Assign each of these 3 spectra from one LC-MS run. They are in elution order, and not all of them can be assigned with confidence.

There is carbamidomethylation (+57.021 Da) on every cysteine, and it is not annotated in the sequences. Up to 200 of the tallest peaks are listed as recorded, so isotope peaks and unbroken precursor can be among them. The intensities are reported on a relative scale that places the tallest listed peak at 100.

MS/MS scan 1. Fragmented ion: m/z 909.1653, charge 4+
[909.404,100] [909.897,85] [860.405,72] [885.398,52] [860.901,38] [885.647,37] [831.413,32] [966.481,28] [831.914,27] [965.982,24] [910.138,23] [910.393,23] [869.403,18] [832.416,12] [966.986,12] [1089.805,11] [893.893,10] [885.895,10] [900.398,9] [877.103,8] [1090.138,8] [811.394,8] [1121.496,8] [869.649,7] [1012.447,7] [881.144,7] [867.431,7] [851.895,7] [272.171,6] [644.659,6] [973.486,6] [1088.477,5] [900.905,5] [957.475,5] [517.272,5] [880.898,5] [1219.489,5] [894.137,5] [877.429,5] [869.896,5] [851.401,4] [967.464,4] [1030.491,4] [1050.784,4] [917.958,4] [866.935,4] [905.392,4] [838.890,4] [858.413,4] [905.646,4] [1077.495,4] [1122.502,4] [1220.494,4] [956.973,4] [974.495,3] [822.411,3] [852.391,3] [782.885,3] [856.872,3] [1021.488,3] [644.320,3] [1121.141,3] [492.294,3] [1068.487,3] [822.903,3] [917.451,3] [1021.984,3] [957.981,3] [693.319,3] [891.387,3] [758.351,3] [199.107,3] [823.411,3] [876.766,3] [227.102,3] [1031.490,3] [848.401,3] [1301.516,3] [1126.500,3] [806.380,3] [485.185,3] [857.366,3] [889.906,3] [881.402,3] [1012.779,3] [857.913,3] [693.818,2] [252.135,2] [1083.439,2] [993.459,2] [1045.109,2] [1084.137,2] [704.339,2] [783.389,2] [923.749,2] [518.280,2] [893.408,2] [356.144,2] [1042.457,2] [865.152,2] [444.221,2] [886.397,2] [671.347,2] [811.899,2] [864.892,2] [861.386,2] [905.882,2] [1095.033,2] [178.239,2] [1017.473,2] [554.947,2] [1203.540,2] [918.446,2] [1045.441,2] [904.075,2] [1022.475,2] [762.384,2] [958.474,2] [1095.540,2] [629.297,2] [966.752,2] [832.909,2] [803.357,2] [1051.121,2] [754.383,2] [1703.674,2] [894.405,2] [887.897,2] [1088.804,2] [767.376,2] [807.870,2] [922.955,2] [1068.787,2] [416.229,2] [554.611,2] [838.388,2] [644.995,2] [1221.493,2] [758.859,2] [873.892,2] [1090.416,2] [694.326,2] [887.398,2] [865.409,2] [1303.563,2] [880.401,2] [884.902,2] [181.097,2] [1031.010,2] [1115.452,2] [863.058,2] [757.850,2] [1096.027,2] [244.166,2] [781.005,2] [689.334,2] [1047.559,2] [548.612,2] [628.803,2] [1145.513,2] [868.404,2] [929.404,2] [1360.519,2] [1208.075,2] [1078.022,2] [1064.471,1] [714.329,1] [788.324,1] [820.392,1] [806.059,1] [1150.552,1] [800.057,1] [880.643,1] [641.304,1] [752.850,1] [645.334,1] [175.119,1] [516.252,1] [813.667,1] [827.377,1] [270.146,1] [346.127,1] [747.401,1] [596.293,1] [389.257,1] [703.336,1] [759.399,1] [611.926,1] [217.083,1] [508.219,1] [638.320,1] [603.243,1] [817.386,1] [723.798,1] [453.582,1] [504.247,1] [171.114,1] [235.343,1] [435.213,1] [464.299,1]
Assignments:
m/z 389.257: y4
m/z 747.401: y7 +TQE
m/z 973.486: y9 +PE
m/z 782.885: y15(2+)
m/z 831.413: y16(2+) +P
m/z 554.611: y16(3+)
m/z 866.935: y17(2+) +A
m/z 917.451: y18(2+) +T
m/z 965.982: y19(2+) +P
m/z 644.320: y19(3+)
m/z 1030.491: y20(2+) +E
m/z 1095.033: y21(2+) +E
m/z 1208.075: y23(2+) +PE
m/z 492.294: b4
m/z 1219.489: b10
m/z 1703.674: b14
m/z 822.411: y16-H2O(2+)
m/z 857.913: y17-H2O(2+)
m/z 858.413: y17-NH3(2+)
m/z 956.973: y19-H2O(2+)
m/z 957.475: y19-NH3(2+)
m/z 1021.488: y20-H2O(2+)
m/z 1150.552: y22-H2O(2+)
m/z 759.399: b7-H3PO4
m/z 1121.496: b10-H3PO4
m/z 803.357: b14-H3PO4(2+)
m/z 464.299: a4
m/z 252.135: int(PTA-H2O)
m/z 270.146: int(PTA)
m/z 356.144: int(PEE)
m/z 485.185: int(PEEE)
m/z 554.947: y16(3+) isotope
m/z 644.659: y19(3+) isotope
m/z 644.995: y19(3+) 2nd isotope
m/z 645.334: y19(3+) 3rd isotope
m/z 783.389: y15(2+) isotope
m/z 831.914: y16(2+) isotope
m/z 832.416: y16(2+) 2nd isotope
m/z 867.431: y17(2+) isotope
m/z 917.958: y18(2+) isotope
m/z 957.981: y19-NH3(2+) isotope
m/z 958.474: y19-NH3(2+) 2nd isotope
m/z 966.481: y19(2+) isotope
m/z 966.986: y19(2+) 2nd isotope
m/z 974.495: y9 isotope
m/z 1021.984: y20-H2O(2+) isotope
m/z 1095.540: y21(2+) isotope
m/z 1122.502: b10-H3PO4 isotope
m/z 1220.494: b10 isotope
m/z 1221.493: b10 2nd isotope
Best candidate: LLQHPS(ph)TCSDPEEEPTAPPAGQHTPETQEGGKK - 45%; or LLQHPSTCS(ph)DPEEEPTAPPAGQHTPETQEGGKK - 30%; or LLQHPST(ph)CSDPEEEPTAPPAGQHTPETQEGGKK - 15%

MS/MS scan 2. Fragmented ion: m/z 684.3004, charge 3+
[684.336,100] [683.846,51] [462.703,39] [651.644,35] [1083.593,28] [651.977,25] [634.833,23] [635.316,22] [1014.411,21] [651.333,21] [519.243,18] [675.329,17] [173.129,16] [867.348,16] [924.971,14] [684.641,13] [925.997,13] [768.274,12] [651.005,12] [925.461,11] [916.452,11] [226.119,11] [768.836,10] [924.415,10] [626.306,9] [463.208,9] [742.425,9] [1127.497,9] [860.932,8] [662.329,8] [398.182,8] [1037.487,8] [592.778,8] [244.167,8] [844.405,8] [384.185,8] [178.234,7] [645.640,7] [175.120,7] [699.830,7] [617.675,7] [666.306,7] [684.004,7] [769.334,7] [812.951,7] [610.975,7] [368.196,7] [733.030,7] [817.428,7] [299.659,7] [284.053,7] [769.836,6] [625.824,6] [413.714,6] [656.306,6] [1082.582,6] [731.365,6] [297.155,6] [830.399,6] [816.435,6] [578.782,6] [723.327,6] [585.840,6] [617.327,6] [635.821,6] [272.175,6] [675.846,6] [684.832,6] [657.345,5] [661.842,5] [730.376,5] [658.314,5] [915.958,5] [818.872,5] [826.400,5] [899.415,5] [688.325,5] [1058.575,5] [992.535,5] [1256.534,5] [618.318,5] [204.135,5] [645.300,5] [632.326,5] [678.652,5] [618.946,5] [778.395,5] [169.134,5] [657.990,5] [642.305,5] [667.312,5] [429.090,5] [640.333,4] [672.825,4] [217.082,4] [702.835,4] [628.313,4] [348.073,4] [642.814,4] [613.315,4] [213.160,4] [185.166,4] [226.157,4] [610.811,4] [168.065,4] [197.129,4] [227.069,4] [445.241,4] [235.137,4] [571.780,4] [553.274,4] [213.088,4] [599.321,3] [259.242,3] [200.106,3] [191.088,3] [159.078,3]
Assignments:
m/z 204.135: y2 +GK
m/z 768.274: y6
m/z 867.348: y7 +V
m/z 1014.411: y8 +F
m/z 1127.497: y9 +I
m/z 1256.534: y10 +E
m/z 398.182: b6(2+)
m/z 462.703: b7(2+) +E
m/z 1037.487: b8 +I
m/z 519.243: b8(2+)
m/z 592.778: b9(2+) +F
m/z 642.305: b10(2+) +V
m/z 699.830: b11(2+) +D
m/z 235.137: b4-H3PO4(2+)
m/z 299.659: b5-H3PO4(2+)
m/z 413.714: b7-H3PO4(2+)
m/z 651.644: precursor-H3PO4(3+)
m/z 463.208: b7(2+) isotope
m/z 651.977: precursor-H3PO4(3+) isotope
Best candidate: RRSS(ph)EVEIFVDCECGK - 70%; or RRS(ph)SEVEIFVDCECGK - 30%

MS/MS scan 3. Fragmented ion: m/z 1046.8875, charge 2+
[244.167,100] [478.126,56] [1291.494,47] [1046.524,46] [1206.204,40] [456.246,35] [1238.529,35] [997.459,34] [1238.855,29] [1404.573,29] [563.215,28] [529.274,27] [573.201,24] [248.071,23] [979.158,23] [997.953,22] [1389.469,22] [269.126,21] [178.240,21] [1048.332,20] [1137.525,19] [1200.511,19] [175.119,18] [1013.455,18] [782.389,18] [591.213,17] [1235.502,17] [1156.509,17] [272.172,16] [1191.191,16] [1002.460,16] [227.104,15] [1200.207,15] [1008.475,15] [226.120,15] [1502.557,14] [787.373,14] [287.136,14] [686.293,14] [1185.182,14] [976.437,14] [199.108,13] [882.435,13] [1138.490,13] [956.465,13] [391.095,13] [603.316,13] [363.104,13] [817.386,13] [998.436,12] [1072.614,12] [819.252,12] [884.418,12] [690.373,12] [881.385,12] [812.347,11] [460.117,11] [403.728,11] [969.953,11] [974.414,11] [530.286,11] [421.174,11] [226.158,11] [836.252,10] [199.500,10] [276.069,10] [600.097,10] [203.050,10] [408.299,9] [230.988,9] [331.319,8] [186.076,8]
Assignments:
m/z 244.167: y2 +PK
m/z 456.246: y4 +PD
m/z 603.316: y5 +F
m/z 1389.469: y11
m/z 1502.557: y12 +L
m/z 248.071: b2 +SC
m/z 478.126: b4 +DD
m/z 591.213: b5 +L
m/z 226.158: y2-H2O
m/z 787.373: y7-H3PO4
m/z 1291.494: y11-H3PO4
m/z 1404.573: y12-H3PO4
m/z 460.117: b4-H2O
m/z 573.201: b5-H2O
m/z 563.215: a5
m/z 391.095: int(CDD)
Best candidate: SCDDLLNDDCDS(ph)FPDPK - 99%
Calculated mass: 2091.7439 Da
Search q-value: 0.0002

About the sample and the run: The sample under study is from Mus musculus. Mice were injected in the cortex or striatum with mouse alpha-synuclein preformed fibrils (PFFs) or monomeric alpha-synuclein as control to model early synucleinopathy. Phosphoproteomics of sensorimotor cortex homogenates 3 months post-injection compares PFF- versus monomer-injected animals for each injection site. Conditions of this sample: strain: C57; material: sensorimotor cortex homogenate; treatment: alpha-synuclein preformed fibrils; time: 3 months post-injection; extract: phosphopeptide enrichment (PolyMAC). Proteins were cut into peptides with trypsin. Run on Orbitrap Fusion Lumos, fragmented with HCD.